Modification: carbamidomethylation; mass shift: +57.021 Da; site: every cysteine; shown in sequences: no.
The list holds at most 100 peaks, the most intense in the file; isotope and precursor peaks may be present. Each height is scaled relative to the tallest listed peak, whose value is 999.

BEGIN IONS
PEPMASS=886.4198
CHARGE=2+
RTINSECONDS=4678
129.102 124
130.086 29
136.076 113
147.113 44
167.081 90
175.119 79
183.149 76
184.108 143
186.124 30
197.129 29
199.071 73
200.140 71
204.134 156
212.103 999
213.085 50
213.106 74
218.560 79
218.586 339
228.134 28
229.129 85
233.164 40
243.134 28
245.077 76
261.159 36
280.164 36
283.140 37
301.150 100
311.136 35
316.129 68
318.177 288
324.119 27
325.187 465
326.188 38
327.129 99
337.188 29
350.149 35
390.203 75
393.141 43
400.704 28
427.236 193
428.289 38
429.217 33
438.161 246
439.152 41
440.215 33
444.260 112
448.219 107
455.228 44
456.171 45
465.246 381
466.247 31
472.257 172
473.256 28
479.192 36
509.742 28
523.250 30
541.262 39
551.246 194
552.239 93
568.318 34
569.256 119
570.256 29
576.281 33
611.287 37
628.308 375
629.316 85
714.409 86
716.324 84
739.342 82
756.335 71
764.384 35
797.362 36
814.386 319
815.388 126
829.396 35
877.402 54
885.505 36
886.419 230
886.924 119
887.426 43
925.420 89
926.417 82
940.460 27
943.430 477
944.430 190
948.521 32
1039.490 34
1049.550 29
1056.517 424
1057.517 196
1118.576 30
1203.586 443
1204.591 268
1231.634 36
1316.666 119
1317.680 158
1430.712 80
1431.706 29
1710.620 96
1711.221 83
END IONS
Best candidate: EDPNLFIEWYFNGK
Match confidence: secure, 99%
Chemical formula: C85H114N18O24; Calculated mass: 1770.8253 Da; Mass error: -0.2 ppm; Matched intensity: 79%; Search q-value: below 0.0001; Protein's organism: Drosophila melanogaster; Residues the ladder does not order: E1-D2
Matched peaks: 129.102 -> y1-H2O, 130.086 -> y1-NH3, 136.076 -> immonium Y, 147.113 -> y1, 184.108 -> PN-CO internal, 186.124 -> y2-H2O, 200.140 -> NL-CO internal, 204.134 -> y2, 212.103 -> PN internal, 213.085 -> DP internal, 213.106 -> PN internal M+1, 228.134 -> NL internal, 233.164 -> LF-CO internal, 243.134 -> IE internal, 245.077 -> b2, 261.159 -> LF internal, 301.150 -> y3-NH3, 311.136 -> YF internal, 316.129 -> EW internal, 318.177 -> y3, 324.119 -> b3-H2O, 325.187 -> PNL internal, 326.188 -> PNL internal M+1, 327.129 -> DPN internal, 350.149 -> WY internal, 390.203 -> FIE internal, 438.161 -> b4-H2O, 440.215 -> DPNL internal, 448.219 -> y4-NH3, 456.171 -> b4, 465.246 -> y4, 466.247 -> y4 M+1, 472.257 -> PNLF internal, 473.256 -> PNLF internal M+1, 479.192 -> EWY internal, 541.262 -> a5, 551.246 -> b5-H2O, 569.256 -> b5, 570.256 -> b5 M+1, 576.281 -> FIEW internal, 611.287 -> y5-NH3, 628.308 -> y5, 629.316 -> y5 M+1, 716.324 -> b6, 764.384 -> y12^2, 797.362 -> y6-NH3, 814.386 -> y6, 815.388 -> y6 M+1, 886.419 -> p^2, 886.924 -> p^2 M+1, 887.426 -> p^2 M+2, 925.420 -> y7-H2O, 926.417 -> y7-H2O M+1, 943.430 -> y7, 944.430 -> y7 M+1, 1039.490 -> y8-NH3, 1056.517 -> y8, 1057.517 -> y8 M+1, 1203.586 -> y9, 1204.591 -> y9 M+1, 1316.666 -> y10, 1317.680 -> y10 M+1, 1430.712 -> y11, 1431.706 -> y11 M+1

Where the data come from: The sample was obtained from Drosophila melanogaster. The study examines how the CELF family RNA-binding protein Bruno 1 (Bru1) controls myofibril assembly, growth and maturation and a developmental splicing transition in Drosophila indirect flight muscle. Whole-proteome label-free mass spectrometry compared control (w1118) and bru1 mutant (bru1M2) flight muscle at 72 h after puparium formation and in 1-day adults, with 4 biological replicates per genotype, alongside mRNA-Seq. Recorded for this sample: material: flight muscle. Digestion of the proteins employed trypsin. Acquired on Q Exactive HF with HCD.